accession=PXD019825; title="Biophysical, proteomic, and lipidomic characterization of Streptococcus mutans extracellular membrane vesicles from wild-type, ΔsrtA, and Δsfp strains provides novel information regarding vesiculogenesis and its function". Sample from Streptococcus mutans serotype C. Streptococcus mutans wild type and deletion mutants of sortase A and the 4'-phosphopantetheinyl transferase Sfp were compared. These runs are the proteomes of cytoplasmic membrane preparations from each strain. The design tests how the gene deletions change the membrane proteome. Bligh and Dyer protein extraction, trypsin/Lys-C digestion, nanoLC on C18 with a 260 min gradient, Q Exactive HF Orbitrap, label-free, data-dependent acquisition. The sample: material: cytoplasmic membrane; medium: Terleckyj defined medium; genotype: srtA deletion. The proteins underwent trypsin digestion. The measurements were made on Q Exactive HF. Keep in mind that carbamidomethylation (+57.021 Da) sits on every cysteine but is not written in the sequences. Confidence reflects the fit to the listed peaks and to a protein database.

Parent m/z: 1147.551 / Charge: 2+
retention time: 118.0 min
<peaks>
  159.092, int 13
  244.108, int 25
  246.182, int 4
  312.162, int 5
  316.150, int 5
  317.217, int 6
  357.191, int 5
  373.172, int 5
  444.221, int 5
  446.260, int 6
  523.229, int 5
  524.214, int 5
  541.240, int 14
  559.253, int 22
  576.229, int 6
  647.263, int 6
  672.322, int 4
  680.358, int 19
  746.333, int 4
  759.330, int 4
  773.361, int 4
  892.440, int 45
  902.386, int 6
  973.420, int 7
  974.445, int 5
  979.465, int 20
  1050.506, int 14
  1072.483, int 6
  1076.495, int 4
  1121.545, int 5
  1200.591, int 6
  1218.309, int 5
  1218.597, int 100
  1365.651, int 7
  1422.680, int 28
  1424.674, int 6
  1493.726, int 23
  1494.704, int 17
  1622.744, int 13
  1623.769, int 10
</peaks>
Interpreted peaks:
159.092,W immonium
244.108,b2
246.182,y2
316.150,ISD internal
317.217,y3
357.191,b3
373.172,GISD internal
444.221,b4
446.260,y4
541.240,b5-H2O
559.253,b5
576.229,PDSFE internal
647.263,PDSFEA internal
672.322,b6
680.358,y6
892.440,y8
979.465,y9
1050.506,y10
1076.495,b10
1121.545,y11
1200.591,y12-H2O
1218.597,y12
1365.651,y13
1422.680,y14
1493.726,y15
1622.744,y16
Potential peptides:
1. WGISDIEAGFPAASPDSFEAVK | 99%
Elemental formula: C105H152N24O34; Monoisotopic mass: 2293.0903 Da; Explained intensity: 82%; Bond coverage: 17 of 21; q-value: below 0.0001; Protein match: 2-isopropylmalate synthase (leuA, A0AAX1K392); Neutral mass: 2293.087 Da